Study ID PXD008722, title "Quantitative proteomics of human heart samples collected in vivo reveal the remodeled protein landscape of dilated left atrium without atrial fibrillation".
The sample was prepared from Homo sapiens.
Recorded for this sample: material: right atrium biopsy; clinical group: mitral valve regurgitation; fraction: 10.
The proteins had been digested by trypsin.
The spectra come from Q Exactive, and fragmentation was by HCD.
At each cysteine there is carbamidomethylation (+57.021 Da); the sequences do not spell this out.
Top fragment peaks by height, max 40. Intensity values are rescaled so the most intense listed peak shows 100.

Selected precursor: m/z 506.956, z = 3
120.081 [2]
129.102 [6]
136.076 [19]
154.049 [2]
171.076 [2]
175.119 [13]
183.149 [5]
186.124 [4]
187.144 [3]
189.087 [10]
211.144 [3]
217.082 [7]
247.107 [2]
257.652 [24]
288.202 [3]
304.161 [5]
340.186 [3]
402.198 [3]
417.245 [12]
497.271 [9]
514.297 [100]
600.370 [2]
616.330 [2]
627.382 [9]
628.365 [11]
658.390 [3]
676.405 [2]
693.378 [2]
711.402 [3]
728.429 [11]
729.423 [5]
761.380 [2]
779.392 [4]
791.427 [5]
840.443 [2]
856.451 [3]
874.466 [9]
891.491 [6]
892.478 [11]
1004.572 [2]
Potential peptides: {"SEGKLIYTLPLER": "99%"}
Modifications: none; Intensity explained: 86%; Bonds covered: 10 of 12; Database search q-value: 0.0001; Protein: ABC-type organic anion transporter ABCA8 (ABCA8, O94911); Protein positions: 742-754; Species: Homo sapiens; Precursor neutral mass: 1517.846 Da; Residues the ladder does not order: S1-E2, G3-K4
Marked peaks:
immonium Y: 136.08
y_1: 175.12
int LP-CO: 183.15
int GK: 186.12
a_2: 189.09
int LP: 211.14
b_2: 217.08
y_4²⁺: 257.65
y_2: 304.16
int PLE: 340.19
b_4: 402.20
y_3: 417.25
b_5-H2O: 497.27
y_4: 514.30
a_6: 600.37
y_5: 627.38
b_6: 628.37
y_6-NH3: 711.40
y_6: 728.43
b_7: 791.43
b_8-H2O: 874.47
y_7: 891.49
b_8: 892.48
y_8: 1004.57